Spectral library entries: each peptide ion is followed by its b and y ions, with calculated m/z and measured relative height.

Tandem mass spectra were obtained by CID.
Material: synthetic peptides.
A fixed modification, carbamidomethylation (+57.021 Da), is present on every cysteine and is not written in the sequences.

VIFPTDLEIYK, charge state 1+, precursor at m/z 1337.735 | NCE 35
423.260 [7] y3
457.281 [2] b4
552.303 [10] y4
558.329 [2] b5
665.387 [50] y5
673.356 [7] b6
780.414 [11] y6
786.440 [11] b7
881.461 [25] y7
915.482 [64] b8
978.514 [100] y8
1028.566 [37] b9
1125.583 [99] y9
1191.630 [24] b10
1238.667 [5] y10

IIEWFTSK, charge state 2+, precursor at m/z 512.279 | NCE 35
147.113 [1] y1
227.175 [25] b2
234.145 [2] y2
335.193 [3] y3
356.218 [6] b3
399.195 [1] y6++
455.737 [2] y7++
482.261 [5] y4
542.297 [2] b4
668.340 [19] y5
689.366 [1] b5
790.413 [1] b6
797.383 [100] y6
877.445 [1] b7
910.467 [6] y7

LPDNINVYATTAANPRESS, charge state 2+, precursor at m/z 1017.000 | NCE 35
322.124 [1] y3
326.171 [1] b3
440.214 [8] b4
478.226 [2] y4
517.249 [1] y10++
553.298 [8] b5
575.278 [48] y5
634.299 [1] y12++
667.341 [4] b6
689.321 [31] y6
760.358 [30] y7
766.409 [15] b7
797.397 [1] y15++
831.396 [29] y8
854.418 [2] y16++
856.442 [5] b16++
920.963 [11] b17++
929.473 [7] b8
932.443 [28] y9
960.458 [14] y18++
964.479 [12] b18++
1000.510 [7] b9
1033.491 [40] y10
1101.557 [3] b10
1104.528 [47] y11
1202.605 [3] b11
1267.591 [100] y12
1273.642 [4] b12
1344.679 [7] b13
1366.660 [18] y13
1458.722 [17] b14
1480.703 [36] y14
1555.775 [1] b15
1593.787 [4] y15
1707.830 [3] y16
1711.876 [1] b16
1822.857 [2] y17